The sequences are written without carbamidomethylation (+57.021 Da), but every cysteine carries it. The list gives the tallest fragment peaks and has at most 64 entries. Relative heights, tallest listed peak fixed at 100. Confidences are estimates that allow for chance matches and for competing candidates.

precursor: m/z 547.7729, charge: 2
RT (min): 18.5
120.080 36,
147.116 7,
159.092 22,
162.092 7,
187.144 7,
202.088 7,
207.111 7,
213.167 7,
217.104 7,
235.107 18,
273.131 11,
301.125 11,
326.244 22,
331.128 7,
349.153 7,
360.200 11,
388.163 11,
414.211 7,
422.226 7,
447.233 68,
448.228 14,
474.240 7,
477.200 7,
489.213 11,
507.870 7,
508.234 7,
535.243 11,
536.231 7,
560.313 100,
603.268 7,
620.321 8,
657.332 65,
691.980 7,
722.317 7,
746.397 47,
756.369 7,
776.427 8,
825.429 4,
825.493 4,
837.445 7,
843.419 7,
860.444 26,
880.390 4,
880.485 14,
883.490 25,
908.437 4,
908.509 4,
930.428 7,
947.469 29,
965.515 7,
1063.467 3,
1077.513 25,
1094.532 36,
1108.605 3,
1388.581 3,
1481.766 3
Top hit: FSNWISNAR, 0.99
Modifications: none
Formula: C49H71N15O14
Theoretical neutral mass: 1093.5305 Da
Precursor error: +0.7 ppm
Matched intensity: 48%
Bond coverage: 6 of 8
Marked peaks: 360.20 = y3, 447.23 = y4, 560.31 = y5, 746.40 = y6, 860.44 = y7, 947.47 = y8, 474.24 = y8 2+, 235.11 = b2, 349.15 = b3, 843.42 = y7-NH3, 207.11 = a2, 388.16 = internal SNW, 120.08 = F immonium, 159.09 = W immonium

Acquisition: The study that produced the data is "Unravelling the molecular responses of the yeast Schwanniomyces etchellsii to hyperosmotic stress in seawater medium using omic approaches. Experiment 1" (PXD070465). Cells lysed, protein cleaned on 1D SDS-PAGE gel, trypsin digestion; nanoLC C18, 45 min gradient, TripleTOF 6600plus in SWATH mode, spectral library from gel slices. Enzyme: trypsin. The spectra were recorded on TripleTOF 6600+.